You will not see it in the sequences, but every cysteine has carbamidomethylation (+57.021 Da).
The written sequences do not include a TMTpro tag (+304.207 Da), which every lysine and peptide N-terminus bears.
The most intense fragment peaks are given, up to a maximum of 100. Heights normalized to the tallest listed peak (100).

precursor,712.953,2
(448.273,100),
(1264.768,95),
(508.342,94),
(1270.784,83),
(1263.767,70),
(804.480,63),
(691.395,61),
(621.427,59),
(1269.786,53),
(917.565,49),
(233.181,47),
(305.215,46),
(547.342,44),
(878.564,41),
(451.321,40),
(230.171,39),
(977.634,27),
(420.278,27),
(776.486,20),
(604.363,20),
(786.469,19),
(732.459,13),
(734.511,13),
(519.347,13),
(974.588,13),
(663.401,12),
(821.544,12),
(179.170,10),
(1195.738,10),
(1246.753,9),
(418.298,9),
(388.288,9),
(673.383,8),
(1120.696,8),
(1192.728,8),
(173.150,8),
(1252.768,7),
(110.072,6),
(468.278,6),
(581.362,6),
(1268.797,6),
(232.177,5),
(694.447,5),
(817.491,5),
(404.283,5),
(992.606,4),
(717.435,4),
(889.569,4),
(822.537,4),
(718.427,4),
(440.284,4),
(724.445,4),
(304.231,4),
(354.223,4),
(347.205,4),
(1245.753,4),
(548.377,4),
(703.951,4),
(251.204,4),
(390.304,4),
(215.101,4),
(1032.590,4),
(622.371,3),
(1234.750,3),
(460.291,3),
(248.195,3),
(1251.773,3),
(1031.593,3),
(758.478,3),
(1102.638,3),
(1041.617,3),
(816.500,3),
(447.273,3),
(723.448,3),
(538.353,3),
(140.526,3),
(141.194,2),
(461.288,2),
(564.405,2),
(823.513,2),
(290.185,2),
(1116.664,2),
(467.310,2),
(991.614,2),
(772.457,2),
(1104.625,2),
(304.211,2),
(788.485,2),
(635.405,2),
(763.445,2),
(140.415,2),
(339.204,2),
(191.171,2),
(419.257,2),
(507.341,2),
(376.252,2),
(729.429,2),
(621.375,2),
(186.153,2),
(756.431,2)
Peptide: E[+14.0157]VGSIIGK (prob. 90%)
PTMs: methylation on E1
Chemical formula: C52[13C]14H115N11[15N]4O18
Cleavages seen: 7 of 7
Measured neutral mass: 1423.891 Da
Peak assignments: intact tag at 305.22, a(1) at 420.28, b(1) at 448.27, y(1) at 451.32, y(2) at 508.34, a(2) at 519.35, b(2) at 547.34, b(3) at 604.36, y(3) at 621.43, a(4) at 663.40, b(4)-H2O at 673.38, b(4) at 691.40, p-H2O²⁺ at 703.95, y(4) at 734.51, a(5) at 776.49, b(5)-H2O at 786.47, b(5) at 804.48, y(5) at 821.54, y(6) at 878.56, a(6) at 889.57, b(6) at 917.57, b(7) at 974.59, y(7) at 977.63

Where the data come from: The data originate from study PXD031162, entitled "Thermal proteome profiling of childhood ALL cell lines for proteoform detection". The sample was sourced from Homo sapiens. The sample: material: cells; health: childhood B cell precursor acute lymphoblastic leukemia; extract: soluble protein after heat treatment; fraction: 56. Protein cleavage by trypsin. Spectra were recorded on Q Exactive HF using HCD fragmentation.